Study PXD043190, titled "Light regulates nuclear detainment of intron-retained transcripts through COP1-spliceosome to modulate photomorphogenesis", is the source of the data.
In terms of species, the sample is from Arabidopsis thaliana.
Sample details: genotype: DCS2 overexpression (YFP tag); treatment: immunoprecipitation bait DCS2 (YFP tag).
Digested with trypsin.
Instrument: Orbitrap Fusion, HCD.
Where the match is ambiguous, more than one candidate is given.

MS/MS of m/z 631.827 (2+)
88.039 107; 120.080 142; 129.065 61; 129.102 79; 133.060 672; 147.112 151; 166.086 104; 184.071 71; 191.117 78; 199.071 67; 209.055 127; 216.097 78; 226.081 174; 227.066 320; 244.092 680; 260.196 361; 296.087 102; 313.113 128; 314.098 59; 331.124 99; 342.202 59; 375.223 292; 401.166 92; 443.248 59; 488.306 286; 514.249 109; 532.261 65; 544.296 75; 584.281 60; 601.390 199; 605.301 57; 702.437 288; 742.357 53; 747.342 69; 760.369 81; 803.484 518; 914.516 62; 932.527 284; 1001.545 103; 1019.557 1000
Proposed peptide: N(deam)QSETTLLDLK, probability 90% / NQ(deam)SETTLLDLK, probability 5%
These differ only in where the modification sits.
Mods: deamidation on N1; Formula: C53H91N13O22; Calculated monoisotopic mass: 1261.6402 Da; Neutral mass: 1261.639 Da
Fragment ions for the leading candidate:
y9 1019.557
b2 244.092
y7 803.484
y2 260.196
b2-NH3 227.066
y3 375.223
y6 702.437
y4 488.306
y8 932.527
y5 601.390
b2-H2O 226.081
y1 147.112
b3-H2O 313.113
a1 88.039
y9-H2O 1001.545
b3 331.124
y1-H2O 129.102
a2 216.097
y8-H2O 914.516
TLLD internal 443.248
b3-NH3 314.098
LLD internal 342.202